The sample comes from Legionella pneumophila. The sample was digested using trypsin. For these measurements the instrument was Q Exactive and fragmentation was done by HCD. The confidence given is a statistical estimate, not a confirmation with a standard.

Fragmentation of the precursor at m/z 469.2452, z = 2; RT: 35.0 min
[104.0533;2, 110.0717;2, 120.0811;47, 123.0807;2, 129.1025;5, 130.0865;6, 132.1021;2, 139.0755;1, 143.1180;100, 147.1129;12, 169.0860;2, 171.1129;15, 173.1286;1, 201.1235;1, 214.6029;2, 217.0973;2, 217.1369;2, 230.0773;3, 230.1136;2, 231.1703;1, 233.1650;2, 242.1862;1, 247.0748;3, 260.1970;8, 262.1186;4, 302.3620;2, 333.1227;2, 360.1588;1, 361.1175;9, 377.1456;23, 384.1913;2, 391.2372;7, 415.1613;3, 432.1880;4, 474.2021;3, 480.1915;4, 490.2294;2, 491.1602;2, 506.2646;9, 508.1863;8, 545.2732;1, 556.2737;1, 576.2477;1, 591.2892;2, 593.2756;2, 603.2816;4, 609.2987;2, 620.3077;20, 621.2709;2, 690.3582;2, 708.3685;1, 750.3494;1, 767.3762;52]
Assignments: 147.1129 y1+ | 260.1970 y2+ | 391.2372 y3+ | 506.2646 y4+ | 620.3077 y5+ | 767.3762 y6+ | 384.1913 y6++ | 171.1129 b2+ | 129.1025 y1-H2O+ | 130.0865 y1-NH3+ | 242.1862 y2-H2O+ | 603.2816 y5-NH3+ | 750.3494 y6-NH3+ | 143.1180 a2+ | 230.0773 internal-ND | 247.0748 internal-DM | 262.1186 internal-FN | 360.1588 internal-DMI | 361.1175 internal-NDM | 377.1456 internal-FND | 474.2021 internal-NDMI | 490.2294 internal-LFND | 508.1863 internal-FNDM | 104.0533 imm. M | 120.0811 imm. F
Ranked matches:
* GLFNDMIK, secure
Modified residues: none | Formula: C42H68N10O12S | Intensity explained: 87% | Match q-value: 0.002